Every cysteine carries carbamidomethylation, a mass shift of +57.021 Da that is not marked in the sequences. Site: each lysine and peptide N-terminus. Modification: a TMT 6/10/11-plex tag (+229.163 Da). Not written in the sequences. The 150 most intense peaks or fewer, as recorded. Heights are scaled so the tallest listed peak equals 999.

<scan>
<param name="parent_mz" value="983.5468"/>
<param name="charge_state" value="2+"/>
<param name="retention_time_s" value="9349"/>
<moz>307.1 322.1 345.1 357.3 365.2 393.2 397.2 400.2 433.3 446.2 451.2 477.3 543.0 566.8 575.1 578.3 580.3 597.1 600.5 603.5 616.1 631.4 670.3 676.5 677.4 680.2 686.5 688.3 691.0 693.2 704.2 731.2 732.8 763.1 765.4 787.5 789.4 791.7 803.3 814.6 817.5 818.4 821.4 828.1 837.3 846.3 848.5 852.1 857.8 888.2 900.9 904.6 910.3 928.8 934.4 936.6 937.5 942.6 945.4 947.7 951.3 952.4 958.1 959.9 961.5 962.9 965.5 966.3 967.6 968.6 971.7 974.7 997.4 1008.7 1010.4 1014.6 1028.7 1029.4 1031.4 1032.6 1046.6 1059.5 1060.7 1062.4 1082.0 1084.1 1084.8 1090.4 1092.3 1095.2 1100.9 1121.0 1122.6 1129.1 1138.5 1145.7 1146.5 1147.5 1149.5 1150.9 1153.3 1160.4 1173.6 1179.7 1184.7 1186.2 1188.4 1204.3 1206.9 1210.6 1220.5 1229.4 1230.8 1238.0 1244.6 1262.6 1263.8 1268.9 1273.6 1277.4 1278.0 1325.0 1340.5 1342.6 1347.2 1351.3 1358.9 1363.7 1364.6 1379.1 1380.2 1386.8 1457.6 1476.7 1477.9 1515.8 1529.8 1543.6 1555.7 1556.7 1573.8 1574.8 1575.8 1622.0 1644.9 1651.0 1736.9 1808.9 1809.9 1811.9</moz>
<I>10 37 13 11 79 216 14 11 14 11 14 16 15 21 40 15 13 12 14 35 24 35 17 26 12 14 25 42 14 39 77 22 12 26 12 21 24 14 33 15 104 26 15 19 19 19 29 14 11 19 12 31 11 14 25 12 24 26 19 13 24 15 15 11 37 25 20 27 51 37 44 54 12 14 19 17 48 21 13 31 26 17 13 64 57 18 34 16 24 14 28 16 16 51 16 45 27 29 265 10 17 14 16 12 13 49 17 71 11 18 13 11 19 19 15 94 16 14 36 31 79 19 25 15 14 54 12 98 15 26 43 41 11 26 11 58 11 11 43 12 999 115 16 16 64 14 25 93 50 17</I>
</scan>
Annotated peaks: 322.1 y2, 693.2 y5, 934.4 y7, 1062.4 y8, 1149.5 y9, 1262.6 y10, 1363.7 y11, 1476.7 y12, 1573.8 y13, 787.5 y13^2, 393.2 b1, 704.2 b4, 817.5 b5, 904.6 b6, 1032.6 b7, 1145.7 b8, 1273.6 b9, 1386.8 b10, 1515.8 b11, 1644.9 b12, 803.3 y6-H2O, 365.2 a1, 789.4 a5, 974.7 precursor-H2O^2, 818.4 b5 isotope, 1364.6 y11 isotope, 1477.9 y12 isotope, 1574.8 y13 isotope
Top hit: YPLTISQLQIEEFR
Match probability: 0.99
Modifications: only the fixed ones; Monoisotopic mass: 1965.0774 Da; Share of listed intensity explained: 50%; Bonds covered: 12 of 13; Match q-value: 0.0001; Organism: Homo sapiens; Residues the ladder does not order: F13-R14

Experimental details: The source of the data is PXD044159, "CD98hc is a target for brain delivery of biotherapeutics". This one is from Homo sapiens. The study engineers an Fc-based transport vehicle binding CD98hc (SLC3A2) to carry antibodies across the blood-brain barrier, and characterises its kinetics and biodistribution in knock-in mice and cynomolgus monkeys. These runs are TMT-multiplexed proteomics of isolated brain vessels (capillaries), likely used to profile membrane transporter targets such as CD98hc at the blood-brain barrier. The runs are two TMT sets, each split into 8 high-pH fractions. The protein sample was treated with trypsin for digestion. The instrument in this experiment was Orbitrap Fusion; ions were fragmented by CID. Fragments were measured at unit resolution, so match them within 0.5 m/z.